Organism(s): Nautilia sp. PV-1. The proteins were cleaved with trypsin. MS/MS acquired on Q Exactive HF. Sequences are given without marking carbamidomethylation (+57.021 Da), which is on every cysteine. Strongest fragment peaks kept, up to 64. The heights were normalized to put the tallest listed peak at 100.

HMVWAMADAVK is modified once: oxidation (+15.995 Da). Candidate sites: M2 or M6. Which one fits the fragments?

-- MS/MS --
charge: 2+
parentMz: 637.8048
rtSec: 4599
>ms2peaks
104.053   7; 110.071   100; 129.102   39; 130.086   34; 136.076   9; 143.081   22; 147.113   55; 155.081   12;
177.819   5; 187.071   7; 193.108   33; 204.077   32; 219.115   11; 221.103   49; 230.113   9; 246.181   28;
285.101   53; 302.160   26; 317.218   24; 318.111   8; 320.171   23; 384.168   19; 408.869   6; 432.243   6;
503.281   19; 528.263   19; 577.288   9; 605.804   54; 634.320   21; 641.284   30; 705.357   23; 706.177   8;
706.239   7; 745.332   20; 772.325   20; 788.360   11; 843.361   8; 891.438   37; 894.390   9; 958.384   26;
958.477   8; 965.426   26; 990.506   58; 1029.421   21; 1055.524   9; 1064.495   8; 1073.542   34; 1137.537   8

The site turns out to be M2: HM(ox)VWAMADAVK. Compatible with b2 at 285.101, y8 at 891.438 and y9 at 990.506: M2. Not compatible: M6.

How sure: high
Peaks accounted for:
imm(M): 104.05
imm(H): 110.07
y1-18: 129.10
y1-17: 130.09
y1: 147.11
int AD: 187.07
b2-64: 221.10
y2: 246.18
b2: 285.10
y3: 317.22
int MAD: 318.11
b3-64: 320.17
b3: 384.17
y4: 432.24
y5: 503.28
b5-64: 577.29
p-64^2: 605.80
y6: 634.32
b5: 641.28
y7: 705.36
b6: 772.33
b7: 843.36
y8: 891.44
b8-64: 894.39
b8: 958.38
b9-64: 965.43
y9: 990.51
b9: 1029.42
b10-64: 1064.50
y10-64: 1073.54
y10: 1137.54